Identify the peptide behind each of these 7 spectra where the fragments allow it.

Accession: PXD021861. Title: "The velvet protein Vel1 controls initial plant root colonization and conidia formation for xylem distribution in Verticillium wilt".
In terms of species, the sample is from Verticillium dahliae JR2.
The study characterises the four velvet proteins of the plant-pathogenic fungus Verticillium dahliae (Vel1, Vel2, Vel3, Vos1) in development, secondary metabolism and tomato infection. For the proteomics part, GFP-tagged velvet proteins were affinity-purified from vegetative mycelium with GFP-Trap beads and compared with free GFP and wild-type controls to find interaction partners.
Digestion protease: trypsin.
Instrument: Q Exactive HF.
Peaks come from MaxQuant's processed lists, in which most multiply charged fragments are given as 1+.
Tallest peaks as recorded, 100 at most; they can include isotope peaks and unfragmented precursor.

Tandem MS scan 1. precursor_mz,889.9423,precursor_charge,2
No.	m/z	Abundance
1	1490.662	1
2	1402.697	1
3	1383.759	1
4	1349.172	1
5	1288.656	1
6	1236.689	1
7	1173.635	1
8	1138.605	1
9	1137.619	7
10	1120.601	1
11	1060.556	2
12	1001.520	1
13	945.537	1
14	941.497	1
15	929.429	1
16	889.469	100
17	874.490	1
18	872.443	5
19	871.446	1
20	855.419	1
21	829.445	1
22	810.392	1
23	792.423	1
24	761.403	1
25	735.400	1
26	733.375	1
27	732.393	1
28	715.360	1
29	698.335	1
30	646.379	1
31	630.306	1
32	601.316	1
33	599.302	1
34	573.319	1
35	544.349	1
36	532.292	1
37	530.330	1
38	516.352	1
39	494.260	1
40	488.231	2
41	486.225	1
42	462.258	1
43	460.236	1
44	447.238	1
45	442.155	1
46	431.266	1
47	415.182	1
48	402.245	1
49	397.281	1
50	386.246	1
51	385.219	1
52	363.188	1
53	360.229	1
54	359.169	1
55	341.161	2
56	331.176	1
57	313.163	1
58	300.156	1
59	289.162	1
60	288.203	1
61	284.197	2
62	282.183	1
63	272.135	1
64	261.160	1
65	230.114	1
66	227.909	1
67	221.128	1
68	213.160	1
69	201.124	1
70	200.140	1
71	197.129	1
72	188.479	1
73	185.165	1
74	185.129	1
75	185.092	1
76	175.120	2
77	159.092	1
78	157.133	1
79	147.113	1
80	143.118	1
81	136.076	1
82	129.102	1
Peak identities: 147.113 [y1+] | 363.188 [y3+] | 462.258 [y4+] | 646.379 [y6+] | 761.403 [y7+] | 874.490 [y8+] | 945.537 [y9+] | 1060.556 [y10+] | 1173.635 [y11+] | 1288.656 [y12+] | 1402.697 [y13+] | 230.114 [b3+] | 129.102 [y1-H2O+] | 359.169 [b4-H2O+]
Call: AGTFNDIDAIDALVTDK [good]
Monoisotopic mass: 1777.8734 Da
Species: Verticillium dahliae
Order not shown by the fragments: A1-T3, A12-L13, T15-D16

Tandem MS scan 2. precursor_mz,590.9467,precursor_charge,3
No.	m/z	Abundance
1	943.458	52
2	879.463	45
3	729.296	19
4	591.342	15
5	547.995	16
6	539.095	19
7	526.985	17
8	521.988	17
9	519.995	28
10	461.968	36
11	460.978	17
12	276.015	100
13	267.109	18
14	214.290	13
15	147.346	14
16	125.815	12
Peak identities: 943.458 [y8+] | 267.109 [b2+] | 729.296 [b6+] | 879.463 [y8-CH4SO+]
Call: EHYANNVPSM[+15.9949]NTLHK [tentative]

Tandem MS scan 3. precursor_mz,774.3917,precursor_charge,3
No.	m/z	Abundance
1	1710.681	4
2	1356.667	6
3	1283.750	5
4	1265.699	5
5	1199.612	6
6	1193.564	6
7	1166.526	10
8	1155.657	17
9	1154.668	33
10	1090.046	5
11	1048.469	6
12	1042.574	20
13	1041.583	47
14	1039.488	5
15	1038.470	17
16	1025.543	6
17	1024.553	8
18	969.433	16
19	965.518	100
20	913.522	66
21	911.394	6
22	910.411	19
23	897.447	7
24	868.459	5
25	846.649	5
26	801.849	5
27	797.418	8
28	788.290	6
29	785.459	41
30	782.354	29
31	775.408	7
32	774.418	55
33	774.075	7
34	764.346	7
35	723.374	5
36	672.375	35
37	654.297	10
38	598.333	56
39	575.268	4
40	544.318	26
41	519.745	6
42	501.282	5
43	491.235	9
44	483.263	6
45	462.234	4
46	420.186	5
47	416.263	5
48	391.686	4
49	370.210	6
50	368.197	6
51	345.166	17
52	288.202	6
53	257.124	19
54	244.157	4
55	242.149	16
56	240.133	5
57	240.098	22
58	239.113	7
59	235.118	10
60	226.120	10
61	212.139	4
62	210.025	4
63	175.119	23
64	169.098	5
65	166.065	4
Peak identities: 175.119 [y1+] | 501.282 [y5+] | 598.333 [y6+] | 797.418 [y8+] | 868.459 [y9+] | 965.518 [y10+] | 483.263 [y10++] | 1199.612 [y12+] | 897.447 [b10+] | 1193.564 [b13+] | 1356.667 [b14+] | 226.120 [GPA internal] | 240.133 [PAA internal]
Call: SSGPAPTPTTPQAYPAAQPGATPR [good]
Monoisotopic mass: 2320.1448 Da
Species: Verticillium dahliae
Order not shown by the fragments: S1-T10, P11-Q12, A17-Q18, G20-P23

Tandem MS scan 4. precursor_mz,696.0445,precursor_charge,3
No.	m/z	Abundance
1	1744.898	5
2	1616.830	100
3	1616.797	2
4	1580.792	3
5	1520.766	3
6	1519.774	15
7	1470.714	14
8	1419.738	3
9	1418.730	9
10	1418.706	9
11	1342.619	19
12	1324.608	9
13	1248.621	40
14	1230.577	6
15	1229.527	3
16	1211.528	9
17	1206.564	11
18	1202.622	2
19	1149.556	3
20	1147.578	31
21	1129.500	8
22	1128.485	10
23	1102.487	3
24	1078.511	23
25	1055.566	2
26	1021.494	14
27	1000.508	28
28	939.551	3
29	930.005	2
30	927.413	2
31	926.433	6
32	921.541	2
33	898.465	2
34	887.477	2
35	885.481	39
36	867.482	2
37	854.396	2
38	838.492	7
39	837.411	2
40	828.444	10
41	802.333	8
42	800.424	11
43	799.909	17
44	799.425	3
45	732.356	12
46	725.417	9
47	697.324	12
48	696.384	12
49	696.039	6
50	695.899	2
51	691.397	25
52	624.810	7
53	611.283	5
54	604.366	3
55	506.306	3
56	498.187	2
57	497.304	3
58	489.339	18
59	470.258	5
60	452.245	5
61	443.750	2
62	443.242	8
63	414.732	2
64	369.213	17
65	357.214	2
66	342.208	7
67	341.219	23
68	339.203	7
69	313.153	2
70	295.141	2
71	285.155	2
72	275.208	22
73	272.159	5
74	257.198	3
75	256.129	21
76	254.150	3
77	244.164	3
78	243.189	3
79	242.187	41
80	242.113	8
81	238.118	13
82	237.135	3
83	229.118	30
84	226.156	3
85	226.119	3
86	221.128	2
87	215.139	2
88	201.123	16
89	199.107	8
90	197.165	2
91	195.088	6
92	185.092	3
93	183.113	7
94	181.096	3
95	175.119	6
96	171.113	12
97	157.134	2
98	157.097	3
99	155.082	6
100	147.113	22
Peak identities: 147.113 [y1+] | 275.208 [y2+] | 489.339 [y4+] | 604.366 [y5+] | 691.397 [y6+] | 414.732 [y7++] | 885.481 [y8+] | 443.242 [y8++] | 1000.508 [y9+] | 1147.578 [y10+] | 1248.621 [y11+] | 624.810 [y11++] | 1418.730 [y13+] | 1519.774 [y14+] | 1616.830 [y15+] | 229.118 [b2+] | 725.417 [b7+] | 838.492 [b8+] | 939.551 [b9+] | 257.198 [y2-H2O+] | 799.909 [y15-H2O++] | 921.541 [b9-H2O+] | 201.123 [a2+] | 696.039 [parent+++] | 171.113 [GL internal] | 181.096 [PT-H2O internal] | 195.088 [GH internal] | 199.107 [PT internal] | 215.139 [LT internal] | 226.156 [KP internal] | 238.118 [PTG-H2O internal] | 242.187 [LK internal] | 254.150 [TGL-H2O internal] | 256.129 [PTG internal] | 272.159 [TGL internal] | 357.214 [DLK internal] | 369.213 [PTGL internal] | 470.258 [PTGLT internal] | 243.189 [LK internal M+1] | 1419.738 [y13+ M+1] | 1520.766 [y14+ M+1]
Call: LDLKPTGLTFDGHSDTLKK [firm]
Monoisotopic mass: 2085.1106 Da
Species: Verticillium dahliae
Order not shown by the fragments: L1-D2, L3-K4, T16-L17

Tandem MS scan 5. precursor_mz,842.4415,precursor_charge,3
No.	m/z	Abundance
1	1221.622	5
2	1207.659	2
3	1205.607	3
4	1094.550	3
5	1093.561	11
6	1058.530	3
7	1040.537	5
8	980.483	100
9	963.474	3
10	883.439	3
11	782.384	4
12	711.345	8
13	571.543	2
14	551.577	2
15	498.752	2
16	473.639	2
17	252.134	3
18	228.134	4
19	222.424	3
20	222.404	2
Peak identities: 711.345 [y5+] | 782.384 [y6+] | 883.439 [y7+] | 980.483 [y8+] | 1093.561 [y9+] | 1221.622 [y10+] | 1058.530 [b11+] | 1205.607 [b12+] | 963.474 [y8-NH3+] | 1040.537 [b11-H2O+] | 228.134 [VQ internal]
Call: LKGQASDASLSFVQLPTAPEYFR [good]
Monoisotopic mass: 2524.2962 Da
Order not shown by the fragments: L1-S11, P19-R23

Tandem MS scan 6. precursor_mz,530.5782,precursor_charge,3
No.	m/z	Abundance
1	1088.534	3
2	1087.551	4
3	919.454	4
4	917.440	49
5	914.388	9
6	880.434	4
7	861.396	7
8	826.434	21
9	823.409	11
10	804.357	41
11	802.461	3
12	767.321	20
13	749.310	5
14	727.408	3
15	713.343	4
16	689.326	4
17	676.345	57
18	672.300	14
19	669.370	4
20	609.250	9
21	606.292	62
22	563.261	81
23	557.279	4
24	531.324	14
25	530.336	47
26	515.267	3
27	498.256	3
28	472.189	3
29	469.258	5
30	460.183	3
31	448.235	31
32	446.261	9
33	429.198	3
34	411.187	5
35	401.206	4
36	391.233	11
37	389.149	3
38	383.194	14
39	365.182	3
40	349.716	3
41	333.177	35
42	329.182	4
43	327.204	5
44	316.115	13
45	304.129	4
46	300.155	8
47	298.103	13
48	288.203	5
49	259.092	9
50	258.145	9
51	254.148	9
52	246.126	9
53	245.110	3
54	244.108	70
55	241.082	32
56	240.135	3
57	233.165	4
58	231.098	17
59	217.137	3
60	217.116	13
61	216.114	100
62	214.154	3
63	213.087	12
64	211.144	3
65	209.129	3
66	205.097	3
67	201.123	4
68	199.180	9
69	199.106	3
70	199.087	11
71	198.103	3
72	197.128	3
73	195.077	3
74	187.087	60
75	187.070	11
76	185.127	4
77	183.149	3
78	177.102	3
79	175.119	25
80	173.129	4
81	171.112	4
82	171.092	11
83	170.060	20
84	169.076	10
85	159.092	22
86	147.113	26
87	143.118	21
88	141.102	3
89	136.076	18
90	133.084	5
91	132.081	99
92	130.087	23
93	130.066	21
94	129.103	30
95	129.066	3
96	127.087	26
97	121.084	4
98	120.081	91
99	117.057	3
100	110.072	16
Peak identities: 175.119 [y1+] | 288.203 [y2+] | 448.235 [y3+] | 563.261 [y4+] | 676.345 [y5+] | 823.409 [y6+] | 880.434 [y7+] | 609.250 [b5+] | 767.321 [b7+] | 914.388 [b8+] | 749.310 [b7-H2O+] | 389.149 [LDC[+57.0215] internal] | 120.081 [imm F] | 136.076 [imm Y] | 121.084 [imm F M+1]
Call: KSDYDTGFLDC[+57.0215]LR [firm]
Monoisotopic mass: 1588.7192 Da
Species: Verticillium dahliae
Order not shown by the fragments: K1-D5

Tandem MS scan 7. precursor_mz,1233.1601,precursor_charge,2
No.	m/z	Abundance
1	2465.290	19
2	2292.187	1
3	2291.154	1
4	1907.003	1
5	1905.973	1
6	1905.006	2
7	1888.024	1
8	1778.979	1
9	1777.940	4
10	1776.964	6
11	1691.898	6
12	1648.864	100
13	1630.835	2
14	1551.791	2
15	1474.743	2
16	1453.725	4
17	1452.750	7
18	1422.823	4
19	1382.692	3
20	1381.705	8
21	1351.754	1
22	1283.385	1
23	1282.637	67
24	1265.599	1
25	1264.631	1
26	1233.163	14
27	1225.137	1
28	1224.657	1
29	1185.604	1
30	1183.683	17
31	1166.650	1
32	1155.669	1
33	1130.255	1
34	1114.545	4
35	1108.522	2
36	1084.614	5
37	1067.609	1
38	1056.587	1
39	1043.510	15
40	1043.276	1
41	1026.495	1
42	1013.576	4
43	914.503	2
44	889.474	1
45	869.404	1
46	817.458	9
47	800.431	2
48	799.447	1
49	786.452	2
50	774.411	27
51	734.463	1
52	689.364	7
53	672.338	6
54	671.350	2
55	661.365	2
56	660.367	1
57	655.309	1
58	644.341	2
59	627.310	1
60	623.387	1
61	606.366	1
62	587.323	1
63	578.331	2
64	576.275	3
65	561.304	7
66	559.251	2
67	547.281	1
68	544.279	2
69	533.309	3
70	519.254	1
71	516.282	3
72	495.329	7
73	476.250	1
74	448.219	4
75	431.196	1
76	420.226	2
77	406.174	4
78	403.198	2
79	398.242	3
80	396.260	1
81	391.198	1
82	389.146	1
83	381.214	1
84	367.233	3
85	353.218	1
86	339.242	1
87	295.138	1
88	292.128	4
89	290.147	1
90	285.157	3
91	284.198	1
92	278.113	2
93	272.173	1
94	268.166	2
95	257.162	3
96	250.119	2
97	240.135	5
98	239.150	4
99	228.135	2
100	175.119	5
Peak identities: 175.119 [y1+] | 290.147 [y2+] | 476.250 [y4+] | 547.281 [y5+] | 660.367 [y6+] | 774.411 [y8+] | 1043.510 [y11+] | 1114.545 [y12+] | 1282.637 [y14+] | 1381.705 [y15+] | 1452.750 [y16+] | 1551.791 [y17+] | 1648.864 [y18+] | 1776.964 [y19+] | 1905.006 [y20+] | 284.198 [b3+] | 398.242 [b4+] | 561.304 [b5+] | 689.364 [b6+] | 817.458 [b7+] | 914.503 [b8+] | 1013.576 [b9+] | 1084.614 [b10+] | 1183.683 [b11+] | 1351.754 [b13+] | 1422.823 [b14+] | 1691.898 [b17+] | 1026.495 [y11-NH3+] | 1264.631 [y14-H2O+] | 1265.599 [y14-NH3+] | 1630.835 [y18-H2O+] | 381.214 [b4-NH3+] | 544.279 [b5-NH3+] | 671.350 [b6-H2O+] | 672.338 [b6-NH3+] | 799.447 [b7-H2O+] | 800.431 [b7-NH3+] | 1166.650 [b11-NH3+] | 533.309 [a5+] | 661.365 [a6+] | 1224.657 [parent-NH3++] | 1233.163 [parent++] | 228.135 [IN internal] | 240.135 [PAA internal] | 250.119 [NY-CO internal] | 257.162 [QK internal] | 268.166 [PVA internal] | 278.113 [NY internal] | 285.157 [GIN internal] | 292.128 [YQ internal] | 367.233 [PVAV internal] | 391.198 [INY internal] | 396.260 [KPVA internal] | 406.174 [NYQ internal] | 420.226 [YQK internal] | 448.219 [GINY internal] | 519.254 [INYQ internal]
Call: LGINYQKPVAVPAAPGDGGLASVDR [firm]
Monoisotopic mass: 2464.3074 Da
Species: Verticillium dahliae
Order not shown by the fragments: L1-I3, P12-A13, P15-D17, S22-V23